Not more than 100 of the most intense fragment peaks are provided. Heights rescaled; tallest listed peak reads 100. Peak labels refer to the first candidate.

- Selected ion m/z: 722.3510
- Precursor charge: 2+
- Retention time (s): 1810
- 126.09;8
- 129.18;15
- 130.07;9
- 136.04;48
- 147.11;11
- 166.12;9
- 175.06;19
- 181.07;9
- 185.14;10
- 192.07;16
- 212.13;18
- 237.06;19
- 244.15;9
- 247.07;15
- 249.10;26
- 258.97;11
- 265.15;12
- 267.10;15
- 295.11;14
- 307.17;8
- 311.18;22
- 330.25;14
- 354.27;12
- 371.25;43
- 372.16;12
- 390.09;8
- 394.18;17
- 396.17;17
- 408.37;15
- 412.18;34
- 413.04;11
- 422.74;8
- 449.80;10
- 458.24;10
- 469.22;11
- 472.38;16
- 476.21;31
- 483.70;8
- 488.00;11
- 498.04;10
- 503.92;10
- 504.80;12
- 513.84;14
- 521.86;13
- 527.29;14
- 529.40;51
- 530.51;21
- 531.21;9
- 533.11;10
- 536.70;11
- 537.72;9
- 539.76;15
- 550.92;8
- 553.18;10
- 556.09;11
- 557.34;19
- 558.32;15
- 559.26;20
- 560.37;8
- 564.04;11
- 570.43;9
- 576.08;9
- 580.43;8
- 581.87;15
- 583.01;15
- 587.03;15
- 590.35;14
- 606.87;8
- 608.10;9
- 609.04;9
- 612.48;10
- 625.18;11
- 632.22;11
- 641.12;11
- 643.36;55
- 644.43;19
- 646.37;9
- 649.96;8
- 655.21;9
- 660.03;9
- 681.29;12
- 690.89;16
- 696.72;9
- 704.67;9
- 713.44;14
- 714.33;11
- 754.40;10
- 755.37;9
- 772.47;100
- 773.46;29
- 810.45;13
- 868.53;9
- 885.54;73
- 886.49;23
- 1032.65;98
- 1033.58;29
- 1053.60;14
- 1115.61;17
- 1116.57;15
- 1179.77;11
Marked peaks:
175.06	y1
247.07	b2-H2O
265.15	b2
354.27	y3-NH3
371.25	y3
372.16	y3 iso1
394.18	b3-H2O
412.18	b3
413.04	b3 iso1
472.38	y4
529.40	y5
530.51	y5 iso1
559.26	b4
560.37	b4 iso1
590.35	y10++
643.36	y6
644.43	y6 iso1
713.44	p-H2O++
754.40	y7-H2O
772.47	y7
773.46	y7 iso1
868.53	y8-NH3
885.54	y8
886.49	y8 iso1
1032.65	y9
1033.58	y9 iso1
1179.77	y10
First choice: YTM[Oxidation]FLENGTPVR
P(correct): 0.99
Molecular formula: C64H98N16O20S | Theoretical neutral mass: 1442.6864 Da | Error: +0.7 ppm | Share of listed intensity explained: 46% | Bonds covered: 9 of 11 | Species: Ruminiclostridium cellulolyticum | Measured neutral mass: 1442.687 Da | Residues whose order the peaks leave open: Y1-T2, P10-V11

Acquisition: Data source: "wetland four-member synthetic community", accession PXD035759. Experimental condition: organism: Ruminiclostridium cellulolyticum + Desulfovibrio vulgaris + Methanospirillum hungatei + Methanosaeta concilii; strain: H10 + Hildenborough + JF-1 + GP6; material: cells (quad-culture cell pellet); medium: modified VM medium with 10 g/L cellulose. The protease used was trypsin. Which instrument and fragmentation? LTQ Orbitrap Elite and HCD. The fragment scans are low resolution (about ±0.5 m/z).